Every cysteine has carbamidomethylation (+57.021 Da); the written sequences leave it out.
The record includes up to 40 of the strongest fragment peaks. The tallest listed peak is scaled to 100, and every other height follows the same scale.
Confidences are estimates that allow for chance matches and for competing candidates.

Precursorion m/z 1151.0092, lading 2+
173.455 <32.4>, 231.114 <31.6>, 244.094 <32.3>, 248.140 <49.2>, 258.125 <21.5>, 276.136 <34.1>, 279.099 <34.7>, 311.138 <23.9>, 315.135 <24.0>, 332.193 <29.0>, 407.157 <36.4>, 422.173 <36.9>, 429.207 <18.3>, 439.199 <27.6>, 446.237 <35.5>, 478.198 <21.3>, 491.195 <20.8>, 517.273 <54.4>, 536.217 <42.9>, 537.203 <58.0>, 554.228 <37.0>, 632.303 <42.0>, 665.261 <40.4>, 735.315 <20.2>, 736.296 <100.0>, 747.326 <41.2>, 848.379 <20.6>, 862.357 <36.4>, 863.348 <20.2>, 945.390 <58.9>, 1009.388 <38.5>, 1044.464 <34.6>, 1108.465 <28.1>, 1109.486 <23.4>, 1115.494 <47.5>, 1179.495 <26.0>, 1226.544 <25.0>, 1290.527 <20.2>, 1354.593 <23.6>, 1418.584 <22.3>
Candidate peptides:
  QFYDQALQQAVM[Oxidation]DDDANNAK [0.99]
PTMs: oxidation on M12
Formula: C96H145N27O37S
Calculated monoisotopic mass: 2300.0015 Da
Intensity explained: 84%
Bonds covered: 12 of 19
Observed mass: 2300.004 Da
Order not shown by the fragments: Q1-F2, Q5-Q9, N18-K20
Assigned peaks:
  244.09 internal DQ
  248.14 a2
  258.13 b2-18
  276.14 b2
  279.10 internal YD
  311.14 internal FY
  332.19 y3
  407.16 internal YDQ
  422.17 b3-17
  429.21 y4-17
  439.20 b3
  446.24 y4
  478.20 internal YDQA
  517.27 y5
  536.22 b4-18
  537.20 b4-17
  554.23 b4
  632.30 y6
  665.26 b5-17
  735.32 b6-18
  736.30 b6-17
  747.33 y7
  862.36 y8
  945.39 y9-64
  1009.39 y9
  1044.46 y10-64
  1108.47 y10
  1115.49 y11-64
  1179.50 y11
  1290.53 y12-17
  1418.58 y13-17

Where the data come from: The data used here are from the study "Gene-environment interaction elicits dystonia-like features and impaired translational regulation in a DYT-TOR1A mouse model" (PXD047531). Taxon: Mus musculus. Sample conditions: material: cerebral cortex; treatment: naive (no nerve injury); fraction: 5. enzyme=trypsin. The instrument in this experiment was Orbitrap Fusion; ions were fragmented by HCD.